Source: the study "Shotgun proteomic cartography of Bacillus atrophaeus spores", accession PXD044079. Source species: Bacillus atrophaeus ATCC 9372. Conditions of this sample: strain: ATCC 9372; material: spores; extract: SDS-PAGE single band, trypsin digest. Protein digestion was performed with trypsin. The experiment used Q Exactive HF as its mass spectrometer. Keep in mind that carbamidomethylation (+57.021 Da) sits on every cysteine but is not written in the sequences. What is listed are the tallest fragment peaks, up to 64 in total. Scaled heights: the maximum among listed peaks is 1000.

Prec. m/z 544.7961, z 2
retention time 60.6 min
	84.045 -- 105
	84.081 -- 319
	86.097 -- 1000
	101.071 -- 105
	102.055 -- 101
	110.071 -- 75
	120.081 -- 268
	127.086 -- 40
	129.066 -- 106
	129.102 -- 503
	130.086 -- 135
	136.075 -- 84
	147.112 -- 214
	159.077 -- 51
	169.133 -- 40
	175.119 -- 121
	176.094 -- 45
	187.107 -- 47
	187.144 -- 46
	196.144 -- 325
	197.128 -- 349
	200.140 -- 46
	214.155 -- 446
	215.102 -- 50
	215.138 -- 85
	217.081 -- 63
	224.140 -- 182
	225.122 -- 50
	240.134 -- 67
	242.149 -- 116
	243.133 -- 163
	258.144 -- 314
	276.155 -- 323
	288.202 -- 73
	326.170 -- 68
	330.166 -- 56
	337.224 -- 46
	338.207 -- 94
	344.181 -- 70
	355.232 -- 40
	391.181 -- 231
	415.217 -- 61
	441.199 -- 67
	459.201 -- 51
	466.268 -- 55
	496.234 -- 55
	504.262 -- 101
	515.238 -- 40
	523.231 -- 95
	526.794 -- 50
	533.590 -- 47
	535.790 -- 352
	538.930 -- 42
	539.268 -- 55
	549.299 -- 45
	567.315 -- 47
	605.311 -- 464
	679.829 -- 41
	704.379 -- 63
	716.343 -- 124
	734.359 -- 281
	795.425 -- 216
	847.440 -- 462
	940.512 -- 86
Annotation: 84.045 is imm. E-H2O; 84.081 is imm. K-NH3; 86.097 is imm. L/I; 101.071 is a1; 102.055 is imm. E; 129.102 is y1-H2O; 130.086 is y1-NH3; 147.112 is y1; 187.144 is int(TI-CO); 197.128 is int(TI-H2O); 214.155 is a2; 215.138 is int(TI); 224.140 is b2-H2O; 225.122 is b2-NH3; 242.149 is b2; 243.133 is int(LE); 258.144 is y2-H2O; 276.155 is y2; 326.170 is int(LET-H2O); 330.166 is int(TID); 337.224 is b3-H2O; 338.207 is b3-NH3; 344.181 is int(LET); 355.232 is b3; 391.181 is y3; 415.217 is y7-H2O^2; 466.268 is b4-H2O; 504.262 is y4; 535.790 is prec-H2O^2; 567.315 is b5-H2O; 605.311 is y5; 716.343 is y6-H2O; 734.359 is y6; 795.425 is b7-H2O; 847.440 is y7
Peptide call: QILETIDEK (very high, 99%)
Modified residues: none
Molecular formula: C47H81N11O18
Monoisotopic mass: 1087.5761 Da
Precursor error: +1.4 ppm
Backbone bonds with an ion: 7 of 8
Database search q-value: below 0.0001
Protein: Dihydrolipoamide acetyltransferase component of pyruvate dehydrogenase complex (BATR1942_10320, A0ABM5LYI3)
Position in protein: 408-416
Measured neutral mass: 1087.578 Da
Order not fixed by the main ion series: Q1-I2